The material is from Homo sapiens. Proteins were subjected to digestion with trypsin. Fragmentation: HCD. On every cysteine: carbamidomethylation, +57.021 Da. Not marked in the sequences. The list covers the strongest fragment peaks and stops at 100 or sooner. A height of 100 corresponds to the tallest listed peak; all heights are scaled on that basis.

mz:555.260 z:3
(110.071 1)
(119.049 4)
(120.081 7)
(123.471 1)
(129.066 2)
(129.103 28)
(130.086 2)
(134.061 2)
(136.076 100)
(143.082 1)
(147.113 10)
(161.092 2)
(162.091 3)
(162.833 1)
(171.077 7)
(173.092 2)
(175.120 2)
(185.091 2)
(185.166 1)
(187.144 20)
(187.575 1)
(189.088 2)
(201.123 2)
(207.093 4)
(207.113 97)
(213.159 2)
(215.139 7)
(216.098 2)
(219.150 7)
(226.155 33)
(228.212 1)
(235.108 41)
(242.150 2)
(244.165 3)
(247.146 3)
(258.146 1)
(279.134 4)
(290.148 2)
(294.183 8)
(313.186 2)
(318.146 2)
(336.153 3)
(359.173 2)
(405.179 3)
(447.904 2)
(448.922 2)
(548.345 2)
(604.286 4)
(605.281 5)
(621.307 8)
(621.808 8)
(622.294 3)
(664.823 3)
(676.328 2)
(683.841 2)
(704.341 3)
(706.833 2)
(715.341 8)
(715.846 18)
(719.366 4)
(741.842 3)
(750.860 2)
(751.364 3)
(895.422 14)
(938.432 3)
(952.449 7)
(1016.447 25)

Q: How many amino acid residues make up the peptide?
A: Residues: 14.

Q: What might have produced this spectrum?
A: YATSPKPNNSYM(+15.99)FK 90%

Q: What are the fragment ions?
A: 120.081 (imm F); 129.103 (y1-H2O); 130.086 (y1-NH3); 136.076 (imm Y); 147.113 (y1); 161.092 (internal-TS-CO); 171.077 (internal-TS-H2O); 173.092 (internal-AT); 185.091 (internal-SP); 189.088 (internal-TS); 207.113 (a2); 226.155 (internal-PK); 235.108 (b2); 294.183 (y2); 313.186 (internal-SPK); 318.146 (b3-H2O); 336.153 (b3); 405.179 (b4-H2O); 604.286 (y4); 621.307 (y10++); 621.808 (y10++ iso1); 664.823 (y11++); 706.833 (y12-NH3++); 715.341 (y12++); 741.842 (y13-H2O++); 750.860 (y13++); 751.364 (y13++ iso1); 952.449 (y8-CH4SO); 1016.447 (y8)

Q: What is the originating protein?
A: Protein FAM117B (FAM117B, Q6P1L5), residues 454 to 467.